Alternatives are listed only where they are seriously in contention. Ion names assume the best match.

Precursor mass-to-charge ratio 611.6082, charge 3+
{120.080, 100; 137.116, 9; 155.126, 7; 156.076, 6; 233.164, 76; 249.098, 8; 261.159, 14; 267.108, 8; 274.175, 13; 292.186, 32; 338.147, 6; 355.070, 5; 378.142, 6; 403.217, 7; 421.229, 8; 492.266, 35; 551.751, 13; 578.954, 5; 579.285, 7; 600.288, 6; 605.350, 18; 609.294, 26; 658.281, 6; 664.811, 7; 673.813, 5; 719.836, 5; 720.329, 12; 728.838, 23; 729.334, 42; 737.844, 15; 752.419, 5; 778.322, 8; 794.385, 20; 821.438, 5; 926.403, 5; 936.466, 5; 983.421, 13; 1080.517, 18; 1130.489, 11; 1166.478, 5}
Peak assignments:
155.126  y1 +K(+8.01)
292.186  y2 +H
421.229  y3 +E
492.266  y4 +A
605.350  y5 +L
752.419  y6 +F
658.281  y11^2
261.159  b2 +FL
137.116  y1-H2O
274.175  y2-H2O
403.217  y3-H2O
821.438  y7-H3PO4
936.466  y8-H3PO4
1080.517  y10-H3PO4
609.294  y11-H3PO4^2
673.813  y12-H3PO4^2
737.844  y13-H3PO4^2
778.322  y13-NH3^2
794.385  y14-H3PO4^2
983.421  b9-H3PO4
1130.489  b10-H3PO4
233.164  a2
578.954  parent-H3PO4^3
249.098  int. EH-H2O
267.108  int. EH
338.147  int. AEH
120.080  immonium F
579.285  parent-H3PO4^3 13C
Assignment: FLQEHGSDS(+79.97)FLAEHK(+8.01)
Confidence in the match: fairly high
Also possible: FLQEHGS(+79.97)DSFLAEHK(+8.01) [very low]
Same sequence; the site is what is uncertain.
Modifications: phosphorylation on S9 and a heavy SILAC label on K15 | Calculated monoisotopic mass: 1831.8022 Da | Precursor error: +0.3 ppm | Intensity explained: 79% | Protein: Peptidyl-prolyl cis-trans isomerase FKBP3 (FKBP3, Q00688) | Location: 28-42

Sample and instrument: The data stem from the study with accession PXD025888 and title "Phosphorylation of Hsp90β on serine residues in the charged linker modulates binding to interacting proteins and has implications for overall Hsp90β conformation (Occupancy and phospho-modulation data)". Derived from Homo sapiens. Data were collected on Orbitrap Fusion.